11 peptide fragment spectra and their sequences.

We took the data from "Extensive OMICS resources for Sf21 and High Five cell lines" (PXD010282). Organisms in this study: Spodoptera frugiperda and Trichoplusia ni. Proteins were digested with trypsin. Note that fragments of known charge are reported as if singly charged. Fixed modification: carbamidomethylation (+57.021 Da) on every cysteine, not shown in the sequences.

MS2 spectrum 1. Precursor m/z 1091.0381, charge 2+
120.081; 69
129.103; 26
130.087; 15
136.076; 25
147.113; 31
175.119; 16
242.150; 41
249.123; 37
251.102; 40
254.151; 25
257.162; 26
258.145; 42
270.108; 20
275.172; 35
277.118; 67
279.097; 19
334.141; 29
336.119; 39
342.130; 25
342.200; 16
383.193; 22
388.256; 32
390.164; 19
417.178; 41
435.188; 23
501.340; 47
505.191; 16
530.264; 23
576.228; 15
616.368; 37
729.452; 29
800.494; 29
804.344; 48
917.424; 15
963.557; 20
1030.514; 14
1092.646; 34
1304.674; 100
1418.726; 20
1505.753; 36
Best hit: FEGTLQSNPDEYALDLLQK (firm, 99%)
Labelled peaks:
120.081; 69 "imm(F)"
129.103; 26 "y1-H2O"
130.087; 15 "y1-NH3"
136.076; 25 "imm(Y)"
147.113; 31 "y1"
175.119; 16 "unknown"
242.150; 41 "internal LQ"
249.123; 37 "a2"
251.102; 40 "unknown"
254.151; 25 "unknown"
257.162; 26 "y2-H2O"
258.145; 42 "y2-NH3"
270.108; 20 "unknown"
275.172; 35 "y2"
277.118; 67 "b2"
279.097; 19 "unknown"
334.141; 29 "b3"
336.119; 39 "unknown"
342.130; 25 "internal PDE"
342.200; 16 "internal LDL"
383.193; 22 "unknown"
388.256; 32 "y3"
390.164; 19 "unknown"
417.178; 41 "b4-H2O"
435.188; 23 "b4"
501.340; 47 "y4"
505.191; 16 "internal PDEY"
530.264; 23 "b5-H2O"
576.228; 15 "internal PDEYA"
616.368; 37 "y5"
729.452; 29 "y6"
800.494; 29 "y7"
804.344; 48 "unknown"
917.424; 15 "unknown"
963.557; 20 "y8"
1030.514; 14 "unknown"
1092.646; 34 "unknown"
1304.674; 100 "y11"
1418.726; 20 "y12"
1505.753; 36 "y13"

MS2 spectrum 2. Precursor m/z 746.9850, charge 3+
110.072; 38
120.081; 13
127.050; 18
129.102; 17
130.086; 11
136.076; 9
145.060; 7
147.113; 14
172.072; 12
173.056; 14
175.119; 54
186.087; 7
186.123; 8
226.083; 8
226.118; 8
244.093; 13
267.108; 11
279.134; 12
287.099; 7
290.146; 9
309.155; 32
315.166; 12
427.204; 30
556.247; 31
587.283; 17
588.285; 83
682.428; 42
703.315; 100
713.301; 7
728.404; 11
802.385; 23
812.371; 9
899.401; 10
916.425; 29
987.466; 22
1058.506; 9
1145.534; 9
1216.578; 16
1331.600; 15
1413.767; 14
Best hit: GDNENSGPHDASAANVFEHDR (firm, 99%)
Labelled peaks:
110.072; 38 "imm(H)"
120.081; 13 "imm(F)"
127.050; 18 "unknown"
129.102; 17 "unknown"
130.086; 11 "unknown"
136.076; 9 "unknown"
145.060; 7 "a2"
147.113; 14 "unknown"
172.072; 12 "unknown"
173.056; 14 "b2"
175.119; 54 "y1"
186.087; 7 "internal AN"
186.123; 8 "unknown"
226.083; 8 "internal NE-H2O"
226.118; 8 "unknown"
244.093; 13 "internal NE"
267.108; 11 "internal EH"
279.134; 12 "unknown"
287.099; 7 "b3"
290.146; 9 "y2"
309.155; 32 "unknown"
315.166; 12 "unknown"
427.204; 30 "y3"
556.247; 31 "y4"
587.283; 17 "unknown"
588.285; 83 "unknown"
682.428; 42 "unknown"
703.315; 100 "y5"
713.301; 7 "unknown"
728.404; 11 "unknown"
802.385; 23 "y6"
812.371; 9 "unknown"
899.401; 10 "y7-NH3"
916.425; 29 "y7"
987.466; 22 "y8"
1058.506; 9 "y9"
1145.534; 9 "y10"
1216.578; 16 "y11"
1331.600; 15 "y12"
1413.767; 14 "unknown"

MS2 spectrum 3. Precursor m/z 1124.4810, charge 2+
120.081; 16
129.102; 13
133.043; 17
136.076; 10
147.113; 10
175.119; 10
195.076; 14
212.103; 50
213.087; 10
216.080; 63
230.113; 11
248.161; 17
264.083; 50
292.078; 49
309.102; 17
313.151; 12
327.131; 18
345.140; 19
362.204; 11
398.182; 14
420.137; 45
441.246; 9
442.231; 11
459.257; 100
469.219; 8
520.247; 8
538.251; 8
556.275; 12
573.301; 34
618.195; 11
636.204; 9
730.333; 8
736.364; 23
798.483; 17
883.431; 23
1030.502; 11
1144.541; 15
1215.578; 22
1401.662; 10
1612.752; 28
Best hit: CMQTDPNWANFFYNPNTK (firm, 99%)
Labelled peaks:
120.081; 16 "imm(F)"
129.102; 13 "y1-H2O"
133.043; 17 "a1"
136.076; 10 "imm(Y)"
147.113; 10 "y1"
175.119; 10 "unknown"
195.076; 14 "unknown"
212.103; 50 "internal PN"
213.087; 10 "internal DP"
216.080; 63 "unknown"
230.113; 11 "internal QT"
248.161; 17 "y2"
264.083; 50 "a2"
292.078; 49 "b2"
309.102; 17 "unknown"
313.151; 12 "internal PNT"
327.131; 18 "internal DPN"
345.140; 19 "internal QTD"
362.204; 11 "y3"
398.182; 14 "internal PNW"
420.137; 45 "b3"
441.246; 9 "y4-H2O"
442.231; 11 "y4-NH3"
459.257; 100 "y4"
469.219; 8 "internal PNWA"
520.247; 8 "unknown"
538.251; 8 "unknown"
556.275; 12 "y5-NH3"
573.301; 34 "y5"
618.195; 11 "b5-H2O"
636.204; 9 "unknown"
730.333; 8 "internal PNWANF"
736.364; 23 "y6"
798.483; 17 "unknown"
883.431; 23 "y7"
1030.502; 11 "y8"
1144.541; 15 "y9"
1215.578; 22 "y10"
1401.662; 10 "y11"
1612.752; 28 "y13"

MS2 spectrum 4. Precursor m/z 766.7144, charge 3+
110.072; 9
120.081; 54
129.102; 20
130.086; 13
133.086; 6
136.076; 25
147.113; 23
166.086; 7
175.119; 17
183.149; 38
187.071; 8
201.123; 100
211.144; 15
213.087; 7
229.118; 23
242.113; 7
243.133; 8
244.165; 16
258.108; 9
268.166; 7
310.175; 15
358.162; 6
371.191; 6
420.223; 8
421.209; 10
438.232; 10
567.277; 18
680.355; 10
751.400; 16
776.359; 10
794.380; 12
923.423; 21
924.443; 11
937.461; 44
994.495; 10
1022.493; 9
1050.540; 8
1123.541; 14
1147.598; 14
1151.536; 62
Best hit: DIEFDRFVEPLGEALEQYK (firm, 99%)
Labelled peaks:
110.072; 9 "unknown"
120.081; 54 "imm(F)"
129.102; 20 "y1-H2O"
130.086; 13 "y1-NH3"
133.086; 6 "unknown"
136.076; 25 "imm(Y)"
147.113; 23 "y1"
166.086; 7 "unknown"
175.119; 17 "unknown"
183.149; 38 "internal PL-CO"
187.071; 8 "internal GE"
201.123; 100 "a2"
211.144; 15 "internal PL"
213.087; 7 "unknown"
229.118; 23 "b2"
242.113; 7 "unknown"
243.133; 8 "internal IE"
244.165; 16 "unknown"
258.108; 9 "internal EQ"
268.166; 7 "internal PLG"
310.175; 15 "y2"
358.162; 6 "b3"
371.191; 6 "internal LEQ"
420.223; 8 "y3-H2O"
421.209; 10 "y3-NH3"
438.232; 10 "y3"
567.277; 18 "y4"
680.355; 10 "y5"
751.400; 16 "y6"
776.359; 10 "b6"
794.380; 12 "unknown"
923.423; 21 "b7"
924.443; 11 "unknown"
937.461; 44 "y8"
994.495; 10 "a8"
1022.493; 9 "b8"
1050.540; 8 "y9"
1123.541; 14 "a9"
1147.598; 14 "y10"
1151.536; 62 "b9"

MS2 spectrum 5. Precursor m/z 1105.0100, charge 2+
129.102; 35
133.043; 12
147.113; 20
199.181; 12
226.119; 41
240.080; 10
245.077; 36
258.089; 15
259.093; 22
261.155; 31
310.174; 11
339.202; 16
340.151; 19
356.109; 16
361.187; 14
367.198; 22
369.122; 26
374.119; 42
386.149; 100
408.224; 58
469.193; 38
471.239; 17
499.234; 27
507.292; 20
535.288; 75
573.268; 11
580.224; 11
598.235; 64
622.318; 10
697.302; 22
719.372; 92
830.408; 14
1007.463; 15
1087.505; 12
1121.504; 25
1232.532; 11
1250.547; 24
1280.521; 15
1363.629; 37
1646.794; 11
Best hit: CPQLSM[+15.9949]ILENCQPSPAGYK (firm, 99%)
Labelled peaks:
129.102; 35 "y1-H2O"
133.043; 12 "a1"
147.113; 20 "y1"
199.181; 12 "unknown"
226.119; 41 "internal PQ"
240.080; 10 "b2-H2O"
245.077; 36 "unknown"
258.089; 15 "b2"
259.093; 22 "unknown"
261.155; 31 "unknown"
310.174; 11 "y2"
339.202; 16 "internal PQL"
340.151; 19 "unknown"
356.109; 16 "unknown"
361.187; 14 "unknown"
367.198; 22 "y3"
369.122; 26 "b3-NH3"
374.119; 42 "unknown"
386.149; 100 "b3"
408.224; 58 "unknown"
469.193; 38 "unknown"
471.239; 17 "a4"
499.234; 27 "b4"
507.292; 20 "unknown"
535.288; 75 "y5"
573.268; 11 "internal PQLSM[+15.9949]"
580.224; 11 "unknown"
598.235; 64 "unknown"
622.318; 10 "y6"
697.302; 22 "unknown"
719.372; 92 "y7"
830.408; 14 "y8-NH3"
1007.463; 15 "y9"
1087.505; 12 "unknown"
1121.504; 25 "y10"
1232.532; 11 "y11-H2O"
1250.547; 24 "y11"
1280.521; 15 "unknown"
1363.629; 37 "y12"
1646.794; 11 "y15-CH4SO"

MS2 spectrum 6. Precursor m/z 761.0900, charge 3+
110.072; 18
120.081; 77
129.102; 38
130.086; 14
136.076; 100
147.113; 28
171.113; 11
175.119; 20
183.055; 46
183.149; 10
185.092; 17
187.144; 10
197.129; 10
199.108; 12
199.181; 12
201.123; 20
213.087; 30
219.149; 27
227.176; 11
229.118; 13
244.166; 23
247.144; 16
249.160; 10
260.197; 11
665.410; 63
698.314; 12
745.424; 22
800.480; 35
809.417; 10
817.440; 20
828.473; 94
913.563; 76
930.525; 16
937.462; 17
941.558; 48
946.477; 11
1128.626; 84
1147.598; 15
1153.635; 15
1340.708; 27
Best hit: RPAIGVAYIPDPTLDQNSIIK (good, 90%)
Labelled peaks:
110.072; 18 "unknown"
120.081; 77 "unknown"
129.102; 38 "y1-H2O"
130.086; 14 "y1-NH3"
136.076; 100 "imm(Y)"
147.113; 28 "y1"
171.113; 11 "internal IG"
175.119; 20 "unknown"
183.055; 46 "unknown"
183.149; 10 "unknown"
185.092; 17 "internal PD-CO"
187.144; 10 "y3^2+"
197.129; 10 "unknown"
199.108; 12 "internal PT"
199.181; 12 "internal II-CO"
201.123; 20 "internal SI"
213.087; 30 "internal PD"
219.149; 27 "unknown"
227.176; 11 "internal II"
229.118; 13 "internal LD"
244.166; 23 "unknown"
247.144; 16 "unknown"
249.160; 10 "unknown"
260.197; 11 "y2"
665.410; 63 "b7"
698.314; 12 "unknown"
745.424; 22 "unknown"
800.480; 35 "a8"
809.417; 10 "unknown"
817.440; 20 "y7"
828.473; 94 "b8"
913.563; 76 "a9"
930.525; 16 "y8"
937.462; 17 "unknown"
941.558; 48 "b9"
946.477; 11 "b18-NH3^2+"
1128.626; 84 "y10"
1147.598; 15 "unknown"
1153.635; 15 "b11"
1340.708; 27 "y12"

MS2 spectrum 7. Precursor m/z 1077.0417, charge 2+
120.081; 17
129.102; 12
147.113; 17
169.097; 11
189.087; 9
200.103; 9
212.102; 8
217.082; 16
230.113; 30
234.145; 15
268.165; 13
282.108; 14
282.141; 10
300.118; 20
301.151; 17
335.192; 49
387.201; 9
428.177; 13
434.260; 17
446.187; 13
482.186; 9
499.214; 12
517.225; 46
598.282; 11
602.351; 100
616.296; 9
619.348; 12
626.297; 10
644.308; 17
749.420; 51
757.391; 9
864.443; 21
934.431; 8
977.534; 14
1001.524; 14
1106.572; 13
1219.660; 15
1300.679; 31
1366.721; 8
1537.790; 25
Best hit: DTTQAVGNFIELDFPAVTSK (firm, 99%)
Labelled peaks:
120.081; 17 "imm(F)"
129.102; 12 "y1-H2O"
147.113; 17 "y1"
169.097; 11 "internal PA"
189.087; 9 "a2"
200.103; 9 "internal QA"
212.102; 8 "internal TQ-H2O"
217.082; 16 "b2"
230.113; 30 "internal TQ"
234.145; 15 "y2"
268.165; 13 "internal PAV"
282.108; 14 "unknown"
282.141; 10 "unknown"
300.118; 20 "b3-H2O"
301.151; 17 "internal TQA"
335.192; 49 "y3"
387.201; 9 "unknown"
428.177; 13 "b4-H2O"
434.260; 17 "y4"
446.187; 13 "b4"
482.186; 9 "unknown"
499.214; 12 "b5-H2O"
517.225; 46 "b5"
598.282; 11 "b6-H2O"
602.351; 100 "y6"
616.296; 9 "b6"
619.348; 12 "unknown"
626.297; 10 "unknown"
644.308; 17 "unknown"
749.420; 51 "y7"
757.391; 9 "unknown"
864.443; 21 "y8"
934.431; 8 "b9"
977.534; 14 "y9"
1001.524; 14 "unknown"
1106.572; 13 "y10"
1219.660; 15 "y11"
1300.679; 31 "unknown"
1366.721; 8 "y12"
1537.790; 25 "y14"

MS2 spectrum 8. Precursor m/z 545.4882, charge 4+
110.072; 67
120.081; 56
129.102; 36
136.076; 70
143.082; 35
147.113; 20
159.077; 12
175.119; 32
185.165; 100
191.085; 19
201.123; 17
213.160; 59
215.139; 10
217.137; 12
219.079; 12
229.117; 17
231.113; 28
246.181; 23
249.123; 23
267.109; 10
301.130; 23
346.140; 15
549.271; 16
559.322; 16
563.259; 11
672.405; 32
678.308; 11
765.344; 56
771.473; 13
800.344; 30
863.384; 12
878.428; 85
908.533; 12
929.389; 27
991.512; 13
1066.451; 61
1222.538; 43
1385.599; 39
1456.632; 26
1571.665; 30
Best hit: EFSMLDAYGVHEHEQCAR (good, 90%)
Labelled peaks:
110.072; 67 "imm(H)"
120.081; 56 "imm(F)"
129.102; 36 "unknown"
136.076; 70 "imm(Y)"
143.082; 35 "unknown"
147.113; 20 "unknown"
159.077; 12 "unknown"
175.119; 32 "y1"
185.165; 100 "unknown"
191.085; 19 "internal SM-CO"
201.123; 17 "internal LD-CO"
213.160; 59 "unknown"
215.139; 10 "unknown"
217.137; 12 "unknown"
219.079; 12 "internal SM"
229.117; 17 "internal LD"
231.113; 28 "unknown"
246.181; 23 "unknown"
249.123; 23 "a2"
267.109; 10 "internal HE"
301.130; 23 "unknown"
346.140; 15 "b3-H2O"
549.271; 16 "unknown"
559.322; 16 "unknown"
563.259; 11 "unknown"
672.405; 32 "unknown"
678.308; 11 "unknown"
765.344; 56 "unknown"
771.473; 13 "unknown"
800.344; 30 "y6"
863.384; 12 "unknown"
878.428; 85 "unknown"
908.533; 12 "unknown"
929.389; 27 "y7"
991.512; 13 "unknown"
1066.451; 61 "y8"
1222.538; 43 "y10"
1385.599; 39 "y11"
1456.632; 26 "y12"
1571.665; 30 "y13"

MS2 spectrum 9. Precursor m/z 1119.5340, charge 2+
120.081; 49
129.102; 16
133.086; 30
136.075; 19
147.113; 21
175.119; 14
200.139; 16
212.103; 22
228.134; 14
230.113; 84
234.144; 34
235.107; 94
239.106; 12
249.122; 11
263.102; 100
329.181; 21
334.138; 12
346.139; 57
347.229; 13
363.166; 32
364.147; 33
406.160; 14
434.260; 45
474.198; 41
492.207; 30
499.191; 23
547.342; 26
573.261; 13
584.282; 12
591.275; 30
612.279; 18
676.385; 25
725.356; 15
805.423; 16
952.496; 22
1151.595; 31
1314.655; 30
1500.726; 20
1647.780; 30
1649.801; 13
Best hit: DFTQVFDAYAQFEELSLSK (firm, 99%)
Labelled peaks:
120.081; 49 "imm(F)"
129.102; 16 "y1-H2O"
133.086; 30 "unknown"
136.075; 19 "imm(Y)"
147.113; 21 "y1"
175.119; 14 "unknown"
200.139; 16 "internal QV-CO"
212.103; 22 "internal TQ-H2O"
228.134; 14 "internal QV"
230.113; 84 "internal TQ"
234.144; 34 "y2"
235.107; 94 "a2"
239.106; 12 "unknown"
249.122; 11 "internal FT"
263.102; 100 "b2"
329.181; 21 "internal TQV"
334.138; 12 "internal FDA"
346.139; 57 "b3-H2O"
347.229; 13 "y3"
363.166; 32 "internal YAQ"
364.147; 33 "b3"
406.160; 14 "internal FEE"
434.260; 45 "y4"
474.198; 41 "b4-H2O"
492.207; 30 "b4"
499.191; 23 "unknown"
547.342; 26 "y5"
573.261; 13 "b5-H2O"
584.282; 12 "unknown"
591.275; 30 "b5"
612.279; 18 "unknown"
676.385; 25 "y6"
725.356; 15 "unknown"
805.423; 16 "y7"
952.496; 22 "y8"
1151.595; 31 "y10"
1314.655; 30 "y11"
1500.726; 20 "y13"
1647.780; 30 "y14"
1649.801; 13 "unknown"

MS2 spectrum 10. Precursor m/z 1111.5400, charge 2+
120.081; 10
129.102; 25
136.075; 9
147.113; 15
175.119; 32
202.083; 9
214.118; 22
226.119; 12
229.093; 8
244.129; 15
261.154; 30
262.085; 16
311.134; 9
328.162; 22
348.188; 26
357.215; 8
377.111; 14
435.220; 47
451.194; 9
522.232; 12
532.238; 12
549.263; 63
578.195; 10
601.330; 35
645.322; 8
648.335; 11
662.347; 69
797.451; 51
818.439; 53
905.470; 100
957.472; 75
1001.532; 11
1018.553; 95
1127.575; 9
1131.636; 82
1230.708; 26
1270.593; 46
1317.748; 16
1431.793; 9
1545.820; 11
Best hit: VNNM[+15.9949]DSNNSVILSGVLNSSNK (firm, 99%)
Labelled peaks:
120.081; 10 "unknown"
129.102; 25 "y1-H2O"
136.075; 9 "unknown"
147.113; 15 "y1"
175.119; 32 "unknown"
202.083; 9 "internal SN"
214.118; 22 "b2"
226.119; 12 "unknown"
229.093; 8 "internal NN"
244.129; 15 "y2-NH3"
261.154; 30 "y2"
262.085; 16 "internal NM[+15.9949]"
311.134; 9 "b3-NH3"
328.162; 22 "b3"
348.188; 26 "y3"
357.215; 8 "internal LSGV"
377.111; 14 "internal NM[+15.9949]D"
435.220; 47 "y4"
451.194; 9 "unknown"
522.232; 12 "unknown"
532.238; 12 "y5-NH3"
549.263; 63 "y5"
578.195; 10 "unknown"
601.330; 35 "unknown"
645.322; 8 "y6-NH3"
648.335; 11 "unknown"
662.347; 69 "y6"
797.451; 51 "unknown"
818.439; 53 "y8"
905.470; 100 "y9"
957.472; 75 "unknown"
1001.532; 11 "y10-NH3"
1018.553; 95 "y10"
1127.575; 9 "unknown"
1131.636; 82 "y11"
1230.708; 26 "y12"
1270.593; 46 "unknown"
1317.748; 16 "y13"
1431.793; 9 "y14"
1545.820; 11 "y15"

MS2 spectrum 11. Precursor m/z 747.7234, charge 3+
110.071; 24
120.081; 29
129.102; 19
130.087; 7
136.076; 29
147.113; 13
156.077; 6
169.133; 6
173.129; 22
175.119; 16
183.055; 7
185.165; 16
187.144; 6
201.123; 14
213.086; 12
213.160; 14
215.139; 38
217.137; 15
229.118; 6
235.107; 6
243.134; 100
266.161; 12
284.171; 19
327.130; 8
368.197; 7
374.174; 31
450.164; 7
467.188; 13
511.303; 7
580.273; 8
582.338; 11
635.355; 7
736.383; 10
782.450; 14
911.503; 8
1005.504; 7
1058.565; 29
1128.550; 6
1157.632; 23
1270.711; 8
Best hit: LEMLPDNGTIVFESIANIHK (firm, 99%)
Labelled peaks:
110.071; 24 "imm(H)"
120.081; 29 "imm(F)"
129.102; 19 "y1-H2O"
130.087; 7 "y1-NH3"
136.076; 29 "unknown"
147.113; 13 "y1"
156.077; 6 "unknown"
169.133; 6 "unknown"
173.129; 22 "internal SI-CO"
175.119; 16 "unknown"
183.055; 7 "unknown"
185.165; 16 "internal IV-CO"
187.144; 6 "unknown"
201.123; 14 "internal SI"
213.086; 12 "internal PD"
213.160; 14 "internal IV"
215.139; 38 "a2"
217.137; 15 "unknown"
229.118; 6 "unknown"
235.107; 6 "unknown"
243.134; 100 "b2"
266.161; 12 "y2-H2O"
284.171; 19 "y2"
327.130; 8 "internal PDN"
368.197; 7 "unknown"
374.174; 31 "b3"
450.164; 7 "unknown"
467.188; 13 "unknown"
511.303; 7 "y4"
580.273; 8 "unknown"
582.338; 11 "y5"
635.355; 7 "unknown"
736.383; 10 "unknown"
782.450; 14 "y7"
911.503; 8 "y8"
1005.504; 7 "unknown"
1058.565; 29 "y9"
1128.550; 6 "unknown"
1157.632; 23 "y10"
1270.711; 8 "y11"